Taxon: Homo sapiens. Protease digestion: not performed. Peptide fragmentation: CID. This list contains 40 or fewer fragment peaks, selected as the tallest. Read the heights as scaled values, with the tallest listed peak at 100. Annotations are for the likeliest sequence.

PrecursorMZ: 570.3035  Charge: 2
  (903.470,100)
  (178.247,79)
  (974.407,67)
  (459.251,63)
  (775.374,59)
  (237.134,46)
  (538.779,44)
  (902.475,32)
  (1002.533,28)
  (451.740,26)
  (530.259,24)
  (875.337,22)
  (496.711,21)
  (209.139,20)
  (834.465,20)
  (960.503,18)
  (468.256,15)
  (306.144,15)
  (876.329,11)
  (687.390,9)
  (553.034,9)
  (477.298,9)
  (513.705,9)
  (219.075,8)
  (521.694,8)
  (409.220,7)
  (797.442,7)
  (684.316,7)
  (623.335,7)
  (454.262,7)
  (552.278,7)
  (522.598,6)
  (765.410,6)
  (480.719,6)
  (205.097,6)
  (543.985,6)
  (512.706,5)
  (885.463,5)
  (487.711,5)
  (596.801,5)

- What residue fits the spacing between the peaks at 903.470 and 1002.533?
  The interval measures 99.063 and matches valine (V), residue mass 99.068.

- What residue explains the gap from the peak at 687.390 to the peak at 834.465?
  It works out to 147.075, which fits phenylalanine (F) (residue mass 147.068).

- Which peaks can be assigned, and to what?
    205.097 y1
  209.139 a2
  237.134 b2
  306.144 y2
  409.220 b7-NH3++
  459.251 b8-H2O++
  468.256 b8++
  687.390 b6
  775.374 y6
  834.465 b7
  885.463 y7-H2O
  903.470 y7
  1002.533 y8

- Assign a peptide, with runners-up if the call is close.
  1. HVKPPQFTW (prob. 99%)

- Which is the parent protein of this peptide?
  Non-secretory ribonuclease (RNASE2, P10153), residues 26 to 34.